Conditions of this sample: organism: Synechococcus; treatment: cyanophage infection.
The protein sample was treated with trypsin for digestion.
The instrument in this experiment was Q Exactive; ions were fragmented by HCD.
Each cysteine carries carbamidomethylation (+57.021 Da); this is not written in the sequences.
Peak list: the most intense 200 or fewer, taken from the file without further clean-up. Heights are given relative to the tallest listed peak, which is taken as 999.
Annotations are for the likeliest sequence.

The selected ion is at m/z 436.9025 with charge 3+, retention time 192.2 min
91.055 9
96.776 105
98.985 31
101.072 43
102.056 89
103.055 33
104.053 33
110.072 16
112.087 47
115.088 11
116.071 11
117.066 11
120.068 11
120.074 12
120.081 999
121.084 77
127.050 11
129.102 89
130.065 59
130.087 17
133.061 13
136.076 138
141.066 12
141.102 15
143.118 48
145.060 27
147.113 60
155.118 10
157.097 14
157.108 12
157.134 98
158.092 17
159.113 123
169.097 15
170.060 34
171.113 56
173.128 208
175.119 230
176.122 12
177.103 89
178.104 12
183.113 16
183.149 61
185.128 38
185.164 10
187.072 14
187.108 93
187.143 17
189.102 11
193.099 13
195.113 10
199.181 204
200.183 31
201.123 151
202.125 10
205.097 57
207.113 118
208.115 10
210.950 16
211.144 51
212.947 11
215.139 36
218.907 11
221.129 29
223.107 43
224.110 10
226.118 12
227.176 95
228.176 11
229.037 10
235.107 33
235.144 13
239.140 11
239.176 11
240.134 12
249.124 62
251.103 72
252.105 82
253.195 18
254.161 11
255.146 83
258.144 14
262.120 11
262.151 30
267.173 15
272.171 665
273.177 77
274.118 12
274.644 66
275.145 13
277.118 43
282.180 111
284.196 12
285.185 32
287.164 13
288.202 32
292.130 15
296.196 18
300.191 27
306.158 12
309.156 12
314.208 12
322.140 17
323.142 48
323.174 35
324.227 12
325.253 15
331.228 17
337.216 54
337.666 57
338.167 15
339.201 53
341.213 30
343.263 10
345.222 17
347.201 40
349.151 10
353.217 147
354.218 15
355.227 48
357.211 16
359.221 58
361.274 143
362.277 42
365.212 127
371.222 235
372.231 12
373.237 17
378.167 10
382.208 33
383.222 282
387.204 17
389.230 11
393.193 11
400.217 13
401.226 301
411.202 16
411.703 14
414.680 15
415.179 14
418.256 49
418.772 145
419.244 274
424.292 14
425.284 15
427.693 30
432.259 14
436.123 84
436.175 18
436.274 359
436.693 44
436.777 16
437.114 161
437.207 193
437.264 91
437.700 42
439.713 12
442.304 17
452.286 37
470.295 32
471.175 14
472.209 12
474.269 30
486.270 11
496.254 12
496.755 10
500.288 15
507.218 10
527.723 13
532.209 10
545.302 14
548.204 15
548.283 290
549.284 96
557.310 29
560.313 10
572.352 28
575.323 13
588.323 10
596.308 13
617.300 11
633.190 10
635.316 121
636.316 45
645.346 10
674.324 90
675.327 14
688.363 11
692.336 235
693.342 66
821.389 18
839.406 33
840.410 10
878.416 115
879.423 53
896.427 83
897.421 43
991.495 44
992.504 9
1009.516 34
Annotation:
175.119 y1
272.171 y2
548.283 y4
274.644 y4^2
635.316 y5
692.336 y6
839.406 y7
896.427 y8
1009.516 y9
187.108 b2
300.191 b3
470.295 b5
157.108 y1-18
158.092 y1-17
254.161 y2-18
255.146 y2-17
617.300 y5-18
309.156 y5-18^2
674.324 y6-18
337.666 y6-18^2
821.389 y7-18
411.202 y7-18^2
878.416 y8-18
439.713 y8-18^2
991.495 y9-18
496.254 y9-18^2
596.308 y11-18^2
169.097 b2-18
282.180 b3-18
452.286 b5-18
159.113 a2
442.304 a5
117.066 internal-GS-28
127.050 internal-GS-18
143.118 internal-LG-28
145.060 internal-GS
171.113 internal-LG
173.128 internal-SI-28
177.103 internal-GF-28
183.113 internal-SI-18
199.181 internal-IL-28
201.123 internal-SI
205.097 internal-GF
207.113 internal-SF-28
227.176 internal-IL
235.107 internal-SF
249.124 internal-FE-28
262.120 internal-GFG
274.118 internal-FGS-18
277.118 internal-FE
284.196 internal-ILG
292.130 internal-FGS
296.196 internal-SIL-18
314.208 internal-SIL
349.151 internal-GFGS
102.056 immonium E
112.087 immonium R-17
120.081 immonium F
121.084 immonium F isotope
176.122 y1 isotope
178.104 internal-GF-28 isotope
200.183 internal-IL-28 isotope
202.125 internal-SI isotope
208.115 internal-SF-28 isotope
273.177 y2 isotope
275.145 y4^2 isotope
338.167 y6-18^2 isotope
411.703 y7-18^2 isotope
496.755 y9-18^2 isotope
549.284 y4 isotope
636.316 y5 isotope
675.327 y6-18 isotope
693.342 y6 isotope
840.410 y7 isotope
879.423 y8-18 isotope
992.504 y9-18 isotope
What it could be: {"VSILGFGSFEPR": "99%"}
Modified residues: none | Elemental formula: C61H93N15O17 | Calculated monoisotopic mass: 1307.6874 Da | Explained intensity: 52% | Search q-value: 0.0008 | Precursor neutral mass: 1307.686 Da | Residues the ladder does not order: V1-S2, F9-E10